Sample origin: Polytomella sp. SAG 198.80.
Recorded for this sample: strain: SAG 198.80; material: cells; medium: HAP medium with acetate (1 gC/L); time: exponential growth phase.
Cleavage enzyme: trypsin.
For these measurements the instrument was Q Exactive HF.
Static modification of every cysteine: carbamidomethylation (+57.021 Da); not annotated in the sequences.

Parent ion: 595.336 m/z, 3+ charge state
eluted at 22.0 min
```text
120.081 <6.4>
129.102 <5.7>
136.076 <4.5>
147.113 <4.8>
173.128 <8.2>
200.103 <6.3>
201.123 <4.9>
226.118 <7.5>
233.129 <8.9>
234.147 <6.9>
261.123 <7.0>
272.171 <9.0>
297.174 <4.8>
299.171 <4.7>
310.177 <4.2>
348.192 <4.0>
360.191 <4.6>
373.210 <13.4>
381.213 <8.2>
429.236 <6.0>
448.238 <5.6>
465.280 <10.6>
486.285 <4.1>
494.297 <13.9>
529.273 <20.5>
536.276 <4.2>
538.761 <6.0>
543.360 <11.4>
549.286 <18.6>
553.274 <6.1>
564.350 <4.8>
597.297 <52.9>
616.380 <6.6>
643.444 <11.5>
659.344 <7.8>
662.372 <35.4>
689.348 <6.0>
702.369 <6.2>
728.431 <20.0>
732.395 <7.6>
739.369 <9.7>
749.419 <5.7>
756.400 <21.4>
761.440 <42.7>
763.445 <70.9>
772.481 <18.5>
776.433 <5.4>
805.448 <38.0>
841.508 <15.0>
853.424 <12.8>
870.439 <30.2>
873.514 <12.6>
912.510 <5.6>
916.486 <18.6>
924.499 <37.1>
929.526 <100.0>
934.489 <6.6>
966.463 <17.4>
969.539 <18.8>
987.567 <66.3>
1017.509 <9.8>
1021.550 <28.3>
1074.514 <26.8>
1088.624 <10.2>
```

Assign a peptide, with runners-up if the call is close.
#1 AQVKPAPAPYVLTDVSK (confidence 0.99)

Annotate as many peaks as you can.
129.102,y1-H2O
136.076,imm Y
147.113,y1
200.103,b2
234.147,y2
299.171,b3
360.191,internal PYV
429.236,internal VLTD
448.238,y4
549.286,y5
662.372,y6
689.348,internal PYVLTD
761.440,y7
763.445,b8
924.499,y8
1021.550,y9